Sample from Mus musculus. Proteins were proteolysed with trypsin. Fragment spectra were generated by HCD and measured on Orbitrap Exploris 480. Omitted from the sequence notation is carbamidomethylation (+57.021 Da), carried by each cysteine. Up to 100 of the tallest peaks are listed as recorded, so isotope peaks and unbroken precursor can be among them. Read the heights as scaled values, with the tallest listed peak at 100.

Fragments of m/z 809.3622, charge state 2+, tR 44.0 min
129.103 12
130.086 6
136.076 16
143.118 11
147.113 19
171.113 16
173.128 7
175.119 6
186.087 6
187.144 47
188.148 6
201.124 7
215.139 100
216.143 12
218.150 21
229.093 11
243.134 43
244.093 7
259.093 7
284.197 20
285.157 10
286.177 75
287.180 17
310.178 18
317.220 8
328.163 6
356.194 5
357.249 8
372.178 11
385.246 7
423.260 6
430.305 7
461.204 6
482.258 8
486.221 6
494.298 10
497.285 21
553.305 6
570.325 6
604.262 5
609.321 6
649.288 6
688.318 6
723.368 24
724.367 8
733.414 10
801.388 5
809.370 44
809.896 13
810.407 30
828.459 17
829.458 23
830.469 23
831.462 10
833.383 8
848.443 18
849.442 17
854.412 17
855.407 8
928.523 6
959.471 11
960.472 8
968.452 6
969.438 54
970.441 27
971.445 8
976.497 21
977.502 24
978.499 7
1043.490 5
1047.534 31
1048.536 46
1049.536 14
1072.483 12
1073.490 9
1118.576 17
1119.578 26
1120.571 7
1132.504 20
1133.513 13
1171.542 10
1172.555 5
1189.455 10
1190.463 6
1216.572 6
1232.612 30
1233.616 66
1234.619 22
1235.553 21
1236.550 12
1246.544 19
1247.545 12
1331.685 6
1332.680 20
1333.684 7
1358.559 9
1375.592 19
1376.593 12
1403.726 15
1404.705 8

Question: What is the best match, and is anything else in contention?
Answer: LEENYN(+0.98)MNDALYK
Estimated confidence: very strong, 99%
Could also be: n/a

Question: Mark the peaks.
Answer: 129.103 [y1-H2O], 130.086 [y1-NH3], 136.076 [imm(Y)], 147.113 [y1], 215.139 [a2], 216.143 [a2 isotope], 243.134 [b2], 310.178 [y2], 372.178 [b3], 423.260 [y3], 486.221 [b4], 494.298 [y4], 609.321 [y5], 649.288 [b5], 723.368 [y6], 724.367 [y6 isotope], 854.412 [y7], 969.438 [y8], 970.441 [y8 isotope], 971.445 [y8 2nd isotope], 1132.504 [y9], 1133.513 [y9 isotope], 1246.544 [y10], 1247.545 [y10 isotope], 1358.559 [y11-NH3], 1375.592 [y11], 1376.593 [y11 isotope]

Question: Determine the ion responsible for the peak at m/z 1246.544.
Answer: Ion: y10. m/z: 1246.544. Corresponds to the last 10 residues (NYNMNDALYK), charge 1+.

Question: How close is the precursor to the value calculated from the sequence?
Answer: theoretical_mz=809.3587; error=+4.3 ppm.

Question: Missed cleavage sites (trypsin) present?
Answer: Zero.